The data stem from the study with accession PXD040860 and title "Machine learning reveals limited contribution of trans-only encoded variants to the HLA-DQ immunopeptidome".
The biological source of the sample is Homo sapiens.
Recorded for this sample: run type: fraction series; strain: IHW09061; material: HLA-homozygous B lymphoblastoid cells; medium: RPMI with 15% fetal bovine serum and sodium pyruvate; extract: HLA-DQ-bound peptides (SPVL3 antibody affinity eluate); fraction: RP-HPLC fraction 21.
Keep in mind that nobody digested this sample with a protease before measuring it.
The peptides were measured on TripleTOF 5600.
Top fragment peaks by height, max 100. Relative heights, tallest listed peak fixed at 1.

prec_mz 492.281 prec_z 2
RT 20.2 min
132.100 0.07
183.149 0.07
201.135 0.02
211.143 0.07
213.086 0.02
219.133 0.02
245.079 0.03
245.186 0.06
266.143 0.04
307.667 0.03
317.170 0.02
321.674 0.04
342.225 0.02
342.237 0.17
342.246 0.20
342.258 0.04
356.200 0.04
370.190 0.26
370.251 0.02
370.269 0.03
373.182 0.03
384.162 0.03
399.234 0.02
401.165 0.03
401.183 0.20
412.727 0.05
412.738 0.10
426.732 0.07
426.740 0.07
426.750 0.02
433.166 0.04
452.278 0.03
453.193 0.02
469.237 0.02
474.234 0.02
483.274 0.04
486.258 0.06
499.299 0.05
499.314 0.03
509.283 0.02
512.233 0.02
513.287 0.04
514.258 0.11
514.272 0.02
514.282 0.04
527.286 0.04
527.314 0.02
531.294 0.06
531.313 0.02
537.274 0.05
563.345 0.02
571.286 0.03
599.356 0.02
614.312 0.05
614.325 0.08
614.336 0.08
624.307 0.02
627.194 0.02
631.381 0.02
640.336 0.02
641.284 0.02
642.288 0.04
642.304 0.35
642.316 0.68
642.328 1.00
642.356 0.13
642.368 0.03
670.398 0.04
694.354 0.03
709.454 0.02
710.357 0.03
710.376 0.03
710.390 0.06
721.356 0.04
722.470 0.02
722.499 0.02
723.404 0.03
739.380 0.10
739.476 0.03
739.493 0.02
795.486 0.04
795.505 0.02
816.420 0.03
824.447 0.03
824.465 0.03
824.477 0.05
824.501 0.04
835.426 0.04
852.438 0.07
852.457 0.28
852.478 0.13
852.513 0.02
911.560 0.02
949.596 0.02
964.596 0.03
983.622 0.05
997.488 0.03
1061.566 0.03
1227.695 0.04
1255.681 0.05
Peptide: DERLQPLL
Est. probability: 99%
Formula: C43H74N12O14
Intensity explained: 37%
From protein: DNA primase large subunit (PRIM2, P49643)
Position in protein: 243-250
Peak annotations:
y1 +L	132.100
y2 +L	245.186
y3 +P	342.237
y6 +RLQ	739.476
y6^2	370.251
b2 +DE	245.079
b3 +R	401.183
b4 +L	514.258
b5 +Q	642.316
b5^2	321.674
b6 +P	739.380
b6^2	370.190
b7 +L	852.457
b7^2	426.732
y6-NH3	722.470
b3-NH3	384.162
b5-H2O	624.307
b6-H2O	721.356
b7-NH3	835.426
a3	373.182
a5	614.325
a7	824.465
parent-H2O^2	483.274
int. ERL	399.234
int. ERLQ	527.286